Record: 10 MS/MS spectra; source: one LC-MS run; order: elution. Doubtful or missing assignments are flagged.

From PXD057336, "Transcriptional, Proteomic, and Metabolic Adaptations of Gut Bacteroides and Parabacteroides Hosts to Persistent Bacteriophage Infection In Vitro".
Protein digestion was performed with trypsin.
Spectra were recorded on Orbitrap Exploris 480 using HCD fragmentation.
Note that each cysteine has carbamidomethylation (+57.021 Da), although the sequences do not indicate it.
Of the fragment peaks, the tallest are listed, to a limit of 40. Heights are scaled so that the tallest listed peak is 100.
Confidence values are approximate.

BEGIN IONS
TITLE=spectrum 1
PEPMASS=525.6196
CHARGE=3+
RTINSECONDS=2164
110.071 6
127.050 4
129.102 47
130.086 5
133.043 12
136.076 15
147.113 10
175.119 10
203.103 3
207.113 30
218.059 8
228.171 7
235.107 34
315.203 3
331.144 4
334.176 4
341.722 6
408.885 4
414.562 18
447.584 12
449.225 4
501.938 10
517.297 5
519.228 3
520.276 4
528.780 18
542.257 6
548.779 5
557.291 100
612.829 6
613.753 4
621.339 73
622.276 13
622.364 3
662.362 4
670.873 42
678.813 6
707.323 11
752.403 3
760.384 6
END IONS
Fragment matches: Y immonium at 136.076 | y1 at 175.119 | a2 at 207.113 | internal-VK at 228.171 | b2 at 235.107 | b3 at 334.176 | y12 3+ at 414.562 | y13 3+ at 447.584 | y14 3+ at 501.938 | y10 2+ at 528.780 | y11-NH3 2+ at 548.779 | y11 2+ at 557.291 | y12-NH3 2+ at 612.829 | y12 2+ at 621.339 | y13-NH3 2+ at 662.362 | y13 2+ at 670.873 | y14 2+ at 752.403
Peptide call: AYVKGPGNGRESAIR, probable, 90%
Error: +2.8 ppm
Backbone bonds with an ion: 6 of 14
Precursor neutral mass: 1573.837 Da
Order taken from the database: P6-I14

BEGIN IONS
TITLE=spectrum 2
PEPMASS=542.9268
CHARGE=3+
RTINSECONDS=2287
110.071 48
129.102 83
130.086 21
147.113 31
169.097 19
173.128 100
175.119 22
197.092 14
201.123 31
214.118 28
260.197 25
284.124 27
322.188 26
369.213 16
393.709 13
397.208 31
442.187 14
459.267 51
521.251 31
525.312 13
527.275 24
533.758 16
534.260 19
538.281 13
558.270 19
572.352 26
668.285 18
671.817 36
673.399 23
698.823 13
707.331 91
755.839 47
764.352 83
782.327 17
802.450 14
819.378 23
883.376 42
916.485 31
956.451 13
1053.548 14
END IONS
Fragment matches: H immonium at 110.071 | y1 at 175.119 | b2-NH3 at 197.092 | b2 at 214.118 | y4 at 459.267 | y9 2+ at 527.275 | y5 at 572.352 | y11 2+ at 671.817 | y6 at 673.399 | y12-NH3 2+ at 698.823 | y12 2+ at 707.331 | y13-NH3 2+ at 755.839 | y13 2+ at 764.352 | y7 at 802.450 | y8 at 916.485 | y9 at 1053.548
Peptide call: VNACEHNETLGVQR, confident, 99%
Error: +0.3 ppm
Backbone bonds with an ion: 10 of 13
Precursor neutral mass: 1625.759 Da
Order taken from the database: C4-E5, G11-Q13
Likely interfering peptide: SITNM[+15.9949]GGTMR (2+, m/z 542.25): b2 at 201.123 | y5 at 521.251 | y6 at 668.285 | y7 at 782.327 | y8 at 883.376

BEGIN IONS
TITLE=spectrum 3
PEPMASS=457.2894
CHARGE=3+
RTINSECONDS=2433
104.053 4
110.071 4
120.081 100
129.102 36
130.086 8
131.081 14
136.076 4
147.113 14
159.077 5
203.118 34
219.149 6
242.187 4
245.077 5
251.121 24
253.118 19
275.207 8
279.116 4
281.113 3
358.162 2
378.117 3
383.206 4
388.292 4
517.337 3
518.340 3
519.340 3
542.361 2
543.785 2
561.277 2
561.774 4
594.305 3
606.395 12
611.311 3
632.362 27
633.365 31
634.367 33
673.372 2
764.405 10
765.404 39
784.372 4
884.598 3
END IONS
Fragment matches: y1-H2O at 129.102 | y1-NH3 at 130.086 | a2 at 131.081 | y1 at 147.113 | b2 at 159.077 | y10 2+ at 542.361 | y12 2+ at 606.395 | y8 at 884.598
Peptide call: SAGAAKLQVVKAVK, probable, 90%
Error: +0.8 ppm
Backbone bonds with an ion: 4 of 13
Precursor neutral mass: 1368.846 Da
Order taken from the database: S1-A2, G3-A4, A5-K6, L7-V13

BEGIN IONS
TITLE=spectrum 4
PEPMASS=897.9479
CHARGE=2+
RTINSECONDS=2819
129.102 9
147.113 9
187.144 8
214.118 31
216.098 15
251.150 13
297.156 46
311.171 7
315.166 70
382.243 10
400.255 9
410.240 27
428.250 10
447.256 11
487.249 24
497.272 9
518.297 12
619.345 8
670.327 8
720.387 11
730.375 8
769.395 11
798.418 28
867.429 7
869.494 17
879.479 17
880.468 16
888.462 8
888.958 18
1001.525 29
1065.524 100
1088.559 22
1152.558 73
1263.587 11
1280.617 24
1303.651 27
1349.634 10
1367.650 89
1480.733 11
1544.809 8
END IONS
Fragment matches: y1-H2O at 129.102 | y1 at 147.113 | b2 at 214.118 | internal-NT at 216.098 | b3-H2O at 297.156 | b3 at 315.166 | a4 at 400.255 | b4-H2O at 410.240 | b4 at 428.250 | y5 at 447.256 | b5-H2O at 497.272 | y6 at 518.297 | y7 at 619.345 | y8 at 720.387 | b7 at 730.375 | y9 at 867.429 | y11-CH4SO at 1001.525 | y11 at 1065.524 | y12-CH4SO at 1088.559 | y12 at 1152.558 | y13-NH3 at 1263.587 | y13 at 1280.617 | y14-CH4SO at 1303.651 | y14-H2O at 1349.634 | y14 at 1367.650 | y15 at 1480.733
Peptide call: VNTISQSPTM[+15.9949]TTAGSGVK, confident, 99%
Error: -0.9 ppm
Backbone bonds with an ion: 12 of 17
Precursor neutral mass: 1793.881 Da
Order taken from the database: V1-N2, P8-T9, G14-V17

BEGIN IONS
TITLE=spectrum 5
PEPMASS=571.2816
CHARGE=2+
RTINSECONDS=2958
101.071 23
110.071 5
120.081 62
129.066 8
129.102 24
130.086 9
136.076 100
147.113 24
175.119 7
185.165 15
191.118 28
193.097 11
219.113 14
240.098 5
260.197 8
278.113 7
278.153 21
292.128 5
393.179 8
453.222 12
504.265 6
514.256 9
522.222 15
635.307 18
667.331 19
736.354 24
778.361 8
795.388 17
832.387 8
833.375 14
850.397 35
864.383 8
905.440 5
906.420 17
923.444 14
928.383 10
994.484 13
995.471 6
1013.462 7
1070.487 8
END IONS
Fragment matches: Q immonium at 101.071 | F immonium at 120.081 | y1-H2O at 129.102 | y1-NH3 at 130.086 | Y immonium at 136.076 | y1 at 147.113 | a2 at 191.118 | b2 at 219.113 | y2 at 260.197 | y7-H2O 2+ at 453.222 | y4 at 504.265 | y5 at 667.331 | y6-NH3 at 778.361 | y6 at 795.388 | y7-H2O at 905.440 | y7-NH3 at 906.420 | y7 at 923.444 | y8 at 994.484
Peptide call: FAQQYDELK, confident, 99%
Error: +3.1 ppm
Backbone bonds with an ion: 7 of 8
Precursor neutral mass: 1140.549 Da
Order taken from the database: D6-E7
Likely interfering peptide: AGYNTIEDMK (2+, m/z 571.26): b2 at 129.066 | y2 at 278.153 | b3 at 292.128 | y3 at 393.179 | y4 at 522.222 | y5 at 635.307 | y6 at 736.354 | y7 at 850.397 | y8 at 1013.462 | y9 at 1070.487

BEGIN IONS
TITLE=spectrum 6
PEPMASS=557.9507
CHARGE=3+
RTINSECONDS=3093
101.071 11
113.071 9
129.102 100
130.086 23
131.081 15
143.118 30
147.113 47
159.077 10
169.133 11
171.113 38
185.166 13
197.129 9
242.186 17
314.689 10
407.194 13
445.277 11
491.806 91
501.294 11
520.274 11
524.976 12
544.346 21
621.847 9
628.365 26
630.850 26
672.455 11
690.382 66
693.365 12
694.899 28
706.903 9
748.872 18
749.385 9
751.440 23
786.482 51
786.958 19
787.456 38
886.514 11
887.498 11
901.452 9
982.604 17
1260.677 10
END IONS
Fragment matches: Q immonium at 101.071 | y1-H2O at 129.102 | y1-NH3 at 130.086 | a2 at 131.081 | y1 at 147.113 | b2 at 159.077 | y6 2+ at 314.689 | y6 at 628.365 | y13 2+ at 693.365 | y14-NH3 2+ at 748.872 | y8-H2O at 886.514 | y8-NH3 at 887.498
Peptide call: GTQTDGHAYIPAAIEK, probable, 90%
Error: +2.3 ppm
Backbone bonds with an ion: 4 of 15
From protein: UDP-N-acetylmuramoyl-L-alanyl-D-glutamate--2,6-diaminopimelate ligase (murE, A0A6N2X3C4)
Precursor neutral mass: 1670.830 Da
Order taken from the database: G1-T2, T4-I10, P11-E15
Likely interfering peptide: VALKYDPVNKVNAIK (3+, m/z 558.00): b2 at 171.113 | y4 at 445.277 | y5 at 544.346 | b6 at 690.382 | y7 at 786.482 | y9 at 982.604

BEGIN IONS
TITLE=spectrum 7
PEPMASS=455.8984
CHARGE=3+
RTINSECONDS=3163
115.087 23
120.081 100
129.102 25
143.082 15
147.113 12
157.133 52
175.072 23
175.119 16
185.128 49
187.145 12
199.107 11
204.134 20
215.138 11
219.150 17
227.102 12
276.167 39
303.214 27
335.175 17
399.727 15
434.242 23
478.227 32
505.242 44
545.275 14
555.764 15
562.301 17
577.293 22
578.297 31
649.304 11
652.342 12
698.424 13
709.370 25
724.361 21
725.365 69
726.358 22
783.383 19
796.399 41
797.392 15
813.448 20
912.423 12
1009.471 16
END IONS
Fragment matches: a2 at 115.087 | F immonium at 120.081 | b2 at 143.082 | y1 at 175.119 | y2 at 303.214 | internal-SFDK at 478.227 | y8 2+ at 505.242 | y9 2+ at 555.764 | y5 at 652.342 | y6 at 783.383 | y7 at 912.423 | y8 at 1009.471
Peptide call: AAITPEMSFDKR, confident, 99%
Error: -1.8 ppm
Backbone bonds with an ion: 8 of 11
Precursor neutral mass: 1364.673 Da
Order taken from the database: S8-D10
Likely interfering peptide: DSFQVMGK (2+, m/z 456.22): y1 at 147.113 | y2 at 204.134 | y3 at 335.175 | y4 at 434.242 | y5 at 562.301 | y6 at 709.370 | y7 at 796.399

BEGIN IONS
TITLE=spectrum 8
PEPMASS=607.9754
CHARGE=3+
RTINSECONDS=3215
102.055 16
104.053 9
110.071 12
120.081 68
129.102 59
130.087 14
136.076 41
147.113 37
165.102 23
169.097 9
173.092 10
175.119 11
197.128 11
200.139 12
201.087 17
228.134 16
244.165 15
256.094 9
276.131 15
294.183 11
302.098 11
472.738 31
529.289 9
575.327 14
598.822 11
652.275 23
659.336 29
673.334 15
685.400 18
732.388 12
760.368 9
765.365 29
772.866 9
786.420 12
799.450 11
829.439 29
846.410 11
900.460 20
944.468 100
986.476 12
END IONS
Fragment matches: E immonium at 102.055 | M immonium at 104.053 | F immonium at 120.081 | y1-H2O at 129.102 | y1-NH3 at 130.087 | y1 at 147.113 | b2 at 276.131 | y8 2+ at 472.738 | b5 at 652.275 | y11 2+ at 659.336 | y6 at 732.388 | b6 at 765.365 | y8 at 944.468
Peptide call: FQQTM[+15.9949]ILPDNVDKEK, confident, 99%
Error: +3.6 ppm
Backbone bonds with an ion: 7 of 14
Precursor neutral mass: 1820.904 Da
Order taken from the database: F1-Q2, Q3-T4, P8-D9, N10-E14

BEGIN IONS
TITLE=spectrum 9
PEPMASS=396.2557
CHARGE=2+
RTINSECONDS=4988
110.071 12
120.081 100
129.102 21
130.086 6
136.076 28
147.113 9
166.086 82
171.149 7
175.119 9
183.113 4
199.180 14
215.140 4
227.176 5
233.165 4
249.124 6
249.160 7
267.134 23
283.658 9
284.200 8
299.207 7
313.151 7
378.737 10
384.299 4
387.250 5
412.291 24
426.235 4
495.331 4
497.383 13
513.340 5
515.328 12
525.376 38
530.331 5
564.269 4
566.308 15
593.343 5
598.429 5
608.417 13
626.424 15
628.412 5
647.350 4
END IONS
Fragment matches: F immonium at 120.081 | y1 at 166.086 | internal-LL-CO at 199.180 | internal-LT at 215.140 | internal-LL at 227.176 | y2-H2O at 249.124 | y2 at 267.134 | b3 at 299.207 | a4 at 384.299 | prec-H2O 2+ at 387.250 | b4 at 412.291 | a5 at 497.383 | b5 at 525.376 | a6 at 598.429 | b6-H2O at 608.417 | b6 at 626.424
Peptide call: KGLLLTF, unlikely, 30% or KGILITF, unlikely, 30% or KGLILTF, unlikely, 30%
Precursor neutral mass: 790.497 Da

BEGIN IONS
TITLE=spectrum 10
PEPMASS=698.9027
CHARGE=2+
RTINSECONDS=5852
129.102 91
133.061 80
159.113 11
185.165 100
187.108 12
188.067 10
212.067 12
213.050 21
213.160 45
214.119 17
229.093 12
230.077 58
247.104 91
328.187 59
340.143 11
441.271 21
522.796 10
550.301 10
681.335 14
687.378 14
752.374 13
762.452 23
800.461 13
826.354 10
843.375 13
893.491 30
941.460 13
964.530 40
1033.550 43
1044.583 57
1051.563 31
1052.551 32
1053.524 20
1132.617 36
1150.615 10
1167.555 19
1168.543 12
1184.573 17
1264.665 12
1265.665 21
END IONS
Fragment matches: y9 2+ at 522.796 | y6 at 687.378 | y7 at 800.461 | y9 at 1044.583
Peptide call: [-17.0265]-QLKPFLEQLAAR, probable, 90%
Error: +2.4 ppm
Backbone bonds with an ion: 3 of 11
Precursor neutral mass: 1395.791 Da
Order taken from the database: Q1-K3, P4-F5, E7-R12
Likely interfering peptide: VLDLIAHMASVNN (2+, m/z 698.87): y1 at 133.061 | b2 at 213.160 | y2 at 247.104 | b3 at 328.187 | b4 at 441.271 | b7 at 762.452 | y8 at 843.375 | b8 at 893.491 | b9 at 964.530 | b10 at 1051.563 | y11 at 1184.573 | b12 at 1264.665